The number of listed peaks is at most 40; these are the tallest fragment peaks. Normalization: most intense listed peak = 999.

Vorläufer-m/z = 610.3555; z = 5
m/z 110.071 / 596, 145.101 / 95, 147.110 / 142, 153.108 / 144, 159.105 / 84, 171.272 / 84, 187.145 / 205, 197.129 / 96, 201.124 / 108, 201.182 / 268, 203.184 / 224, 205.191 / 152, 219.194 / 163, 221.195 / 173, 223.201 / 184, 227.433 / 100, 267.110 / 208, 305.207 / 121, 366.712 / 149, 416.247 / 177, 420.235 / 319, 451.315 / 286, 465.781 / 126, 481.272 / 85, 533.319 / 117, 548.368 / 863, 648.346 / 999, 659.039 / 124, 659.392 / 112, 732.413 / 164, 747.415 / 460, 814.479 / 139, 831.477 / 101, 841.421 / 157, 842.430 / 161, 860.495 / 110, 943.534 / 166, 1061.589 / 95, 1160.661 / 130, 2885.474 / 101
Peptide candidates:
1. [+304.2054]-DLDVITIPSK[+304.2054]DVVMVHEPK[+304.2054] (confidence 0.90)
Modified residues: an iTRAQ 8-plex tag on the N-terminus, an iTRAQ 8-plex tag on K10 and an iTRAQ 8-plex tag on K19 | Elemental formula: C116[13C]21H231N32[15N]3O39S | Calculated mass: 3046.7505 Da | Precursor neutral mass: 3046.741 Da | Residues whose order the peaks leave open: T6-E17
Fragment matches: 110.071 is imm(H), 420.235 is b1, 451.315 is y1, 533.319 is b2, 548.368 is y2, 648.346 is b3, 659.392 is y3-H2O, 732.413 is internal PSK[+304.2054]D, 747.415 is b4, 831.477 is internal PSK[+304.2054]DV, 860.495 is b5, 943.534 is b6-H2O

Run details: Sample from Capra hircus. Sample conditions: strain: Anhui white goat; material: ovary; itraq mix: prepubertal and pubertal ovaries. The proteins underwent trypsin digestion. The data come from Q Exactive HF.